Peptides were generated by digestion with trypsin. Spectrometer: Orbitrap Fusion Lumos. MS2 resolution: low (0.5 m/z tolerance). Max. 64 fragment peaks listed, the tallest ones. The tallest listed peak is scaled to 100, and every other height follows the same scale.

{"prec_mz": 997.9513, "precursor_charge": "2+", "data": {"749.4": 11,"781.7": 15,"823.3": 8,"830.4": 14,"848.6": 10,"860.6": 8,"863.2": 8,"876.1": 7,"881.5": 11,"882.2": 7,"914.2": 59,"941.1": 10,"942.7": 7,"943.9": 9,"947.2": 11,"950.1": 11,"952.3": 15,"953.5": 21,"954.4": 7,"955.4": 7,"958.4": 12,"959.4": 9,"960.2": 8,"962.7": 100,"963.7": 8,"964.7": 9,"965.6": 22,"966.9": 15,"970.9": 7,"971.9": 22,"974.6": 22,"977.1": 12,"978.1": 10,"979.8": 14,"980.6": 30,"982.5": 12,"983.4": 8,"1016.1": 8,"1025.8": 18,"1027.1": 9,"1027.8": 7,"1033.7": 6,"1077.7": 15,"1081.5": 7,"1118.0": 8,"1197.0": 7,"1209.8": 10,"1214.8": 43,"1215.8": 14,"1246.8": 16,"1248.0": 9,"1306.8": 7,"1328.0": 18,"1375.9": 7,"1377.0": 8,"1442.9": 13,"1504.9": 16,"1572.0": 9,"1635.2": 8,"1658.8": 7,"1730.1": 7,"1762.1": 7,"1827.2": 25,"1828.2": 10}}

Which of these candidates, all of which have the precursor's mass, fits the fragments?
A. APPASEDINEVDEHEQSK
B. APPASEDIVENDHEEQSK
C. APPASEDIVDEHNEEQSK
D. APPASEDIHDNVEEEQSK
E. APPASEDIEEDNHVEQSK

Answer: D (APPASEDIHDNVEEEQSK). Matched b and y ion counts: 14 for A, 14 for B, 14 for C, 19 for D and 13 for E.

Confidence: 99%
Fragment matches: b(8) (781.7), y(7) (848.6), y(16)(2+) (914.2), y(8) (962.7), y(8) isotope (963.7), b(10) (1033.7), y(9) (1077.7), y(10) (1214.8), y(10) isotope (1215.8), b(12) (1246.8), b(12) isotope (1248.0), y(11) (1328.0), b(13) (1375.9), y(12) (1442.9), b(14) (1504.9), y(13) (1572.0), y(14) (1658.8), y(15) (1730.1), b(16) (1762.1), y(16) (1827.2), y(16) isotope (1828.2)